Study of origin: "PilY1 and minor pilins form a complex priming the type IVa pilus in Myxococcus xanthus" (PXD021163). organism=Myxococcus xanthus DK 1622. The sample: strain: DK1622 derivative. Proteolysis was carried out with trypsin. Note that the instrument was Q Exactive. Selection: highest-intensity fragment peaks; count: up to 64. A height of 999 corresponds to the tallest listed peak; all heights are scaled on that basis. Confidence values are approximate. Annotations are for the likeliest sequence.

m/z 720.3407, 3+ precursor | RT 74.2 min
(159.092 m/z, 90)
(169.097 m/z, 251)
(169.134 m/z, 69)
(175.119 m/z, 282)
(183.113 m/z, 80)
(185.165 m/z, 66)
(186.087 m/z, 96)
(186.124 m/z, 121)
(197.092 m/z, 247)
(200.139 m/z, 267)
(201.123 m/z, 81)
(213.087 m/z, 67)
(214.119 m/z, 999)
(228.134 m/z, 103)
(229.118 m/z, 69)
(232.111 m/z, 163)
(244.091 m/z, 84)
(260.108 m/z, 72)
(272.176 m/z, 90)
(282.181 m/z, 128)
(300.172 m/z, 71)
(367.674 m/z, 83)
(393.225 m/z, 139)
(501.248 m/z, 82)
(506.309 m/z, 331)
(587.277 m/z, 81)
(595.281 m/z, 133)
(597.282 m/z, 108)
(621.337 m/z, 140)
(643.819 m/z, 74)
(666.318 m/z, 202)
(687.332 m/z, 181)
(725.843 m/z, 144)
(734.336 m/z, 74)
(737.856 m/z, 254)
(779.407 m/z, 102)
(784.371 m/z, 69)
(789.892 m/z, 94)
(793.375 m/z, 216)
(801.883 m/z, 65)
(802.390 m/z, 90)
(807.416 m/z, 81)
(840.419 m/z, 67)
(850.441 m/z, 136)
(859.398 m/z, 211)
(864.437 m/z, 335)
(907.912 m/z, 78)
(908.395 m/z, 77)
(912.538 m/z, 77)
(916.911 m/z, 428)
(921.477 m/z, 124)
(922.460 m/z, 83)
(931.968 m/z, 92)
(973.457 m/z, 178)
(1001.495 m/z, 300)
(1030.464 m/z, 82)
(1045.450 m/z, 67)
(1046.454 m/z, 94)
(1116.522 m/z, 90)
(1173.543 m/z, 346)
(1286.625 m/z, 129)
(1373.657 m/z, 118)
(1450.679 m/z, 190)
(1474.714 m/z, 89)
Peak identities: 175.119 y(1), 393.225 y(3), 506.309 y(4), 621.337 y(5), 807.416 y(6), 864.437 y(7), 1001.495 y(8), 501.248 y(8)(2+), 1116.522 y(9), 1173.543 y(10), 587.277 y(10)(2+), 1286.625 y(11), 643.819 y(11)(2+), 1373.657 y(12), 687.332 y(12)(2+), 1474.714 y(13), 737.856 y(13)(2+), 801.883 y(14)(2+), 859.398 y(15)(2+), 916.911 y(16)(2+), 973.457 y(17)(2+), 214.119 b(2), 793.375 y(14)-17(2+), 907.912 y(16)-18(2+), 908.395 y(16)-17(2+), 197.092 b(2)-17, 186.124 a(2), 183.113 internal SL-18, 200.139 internal NI-28, 201.123 internal SL, 228.134 internal NI, 229.118 internal ID, 244.091 internal DQ, 159.092 imm. W, 802.390 y(14)(2+) iso1
Likeliest peptide: VNIDDQTSLGDHGWDIAFR
Confidence: very strong
PTMs: none; Error: -3.6 ppm; Matched intensity: 68%; Bonds covered: 16 of 18; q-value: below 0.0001; Protein match: Uncharacterized protein (MXAN_6641, Q1CXW5); Residues: 189-207